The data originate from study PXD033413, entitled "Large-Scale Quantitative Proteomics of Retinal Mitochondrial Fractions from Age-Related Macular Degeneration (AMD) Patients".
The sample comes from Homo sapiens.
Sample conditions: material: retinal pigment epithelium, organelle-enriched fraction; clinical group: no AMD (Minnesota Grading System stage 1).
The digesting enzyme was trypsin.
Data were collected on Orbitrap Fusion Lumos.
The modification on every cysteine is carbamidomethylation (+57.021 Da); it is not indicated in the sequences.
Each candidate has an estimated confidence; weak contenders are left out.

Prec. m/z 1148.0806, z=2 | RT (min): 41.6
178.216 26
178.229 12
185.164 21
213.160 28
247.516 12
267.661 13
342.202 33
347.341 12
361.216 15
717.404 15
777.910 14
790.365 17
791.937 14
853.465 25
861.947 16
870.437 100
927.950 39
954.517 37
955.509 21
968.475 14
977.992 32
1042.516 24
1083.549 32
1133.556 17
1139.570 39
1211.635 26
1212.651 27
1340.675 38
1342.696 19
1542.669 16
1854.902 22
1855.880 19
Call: LVEVN(+0.98)GENVEKETHQQVVSR [very low, 35%]
Neutral mass: 2294.147 Da
Fragment assignments: 361.216 [y3], 853.465 [y7], 954.517 [y8], 1083.549 [y9], 1211.635 [y10], 1340.675 [y11], 870.437 [y15++], 1854.902 [y16], 927.950 [y16++], 213.160 [b2], 342.202 [b3], 968.475 [y17-H2O++], 185.164 [a2], 1139.570 [precursor-NH3++]